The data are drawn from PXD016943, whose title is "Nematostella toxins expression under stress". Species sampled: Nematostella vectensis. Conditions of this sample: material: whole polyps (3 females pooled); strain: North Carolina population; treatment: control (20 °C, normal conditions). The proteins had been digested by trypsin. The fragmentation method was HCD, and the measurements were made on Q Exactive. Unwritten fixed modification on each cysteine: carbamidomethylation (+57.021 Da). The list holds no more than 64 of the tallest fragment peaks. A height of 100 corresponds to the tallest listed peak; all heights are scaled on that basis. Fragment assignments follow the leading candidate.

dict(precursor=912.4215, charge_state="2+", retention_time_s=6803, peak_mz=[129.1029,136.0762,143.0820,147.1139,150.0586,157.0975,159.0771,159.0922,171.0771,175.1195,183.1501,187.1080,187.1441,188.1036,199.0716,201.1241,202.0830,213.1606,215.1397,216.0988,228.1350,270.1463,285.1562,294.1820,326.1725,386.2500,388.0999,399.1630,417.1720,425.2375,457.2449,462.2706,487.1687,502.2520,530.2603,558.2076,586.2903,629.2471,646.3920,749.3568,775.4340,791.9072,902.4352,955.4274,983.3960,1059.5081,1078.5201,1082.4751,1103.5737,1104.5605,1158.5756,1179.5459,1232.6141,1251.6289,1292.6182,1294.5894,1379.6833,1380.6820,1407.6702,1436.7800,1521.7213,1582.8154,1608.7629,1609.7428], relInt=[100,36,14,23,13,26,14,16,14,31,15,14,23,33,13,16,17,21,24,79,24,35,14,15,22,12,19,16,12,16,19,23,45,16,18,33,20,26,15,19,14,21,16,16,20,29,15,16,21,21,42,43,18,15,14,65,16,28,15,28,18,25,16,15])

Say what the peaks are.
y1-H2O 129.10
Imm-Y 136.08
y1 147.11
a2 188.10
b2-NH3 199.07
b2 216.10
y2 294.18
b4-H2O 399.16
b4 417.17
y3 457.24
b5 530.26
y4 586.29
y5 749.36
y8 1078.52
y9 1179.55
y10 1294.59
y11 1407.67
y12 1521.72
y13 1608.76

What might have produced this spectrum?
NTSNIDTSELYEYFK (highly likely)

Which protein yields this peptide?
Uncharacterized protein (NEMVEDRAFT_v1g248025, A7SXZ3), residues 55 to 69.

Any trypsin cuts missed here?
Zero missed sites.

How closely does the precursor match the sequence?
The error is +1.3 ppm relative to the theoretical m/z of 912.4203.

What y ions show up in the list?
y1, y2, y3, y4, y5, y8, y9, y10, y11, y12 and y13.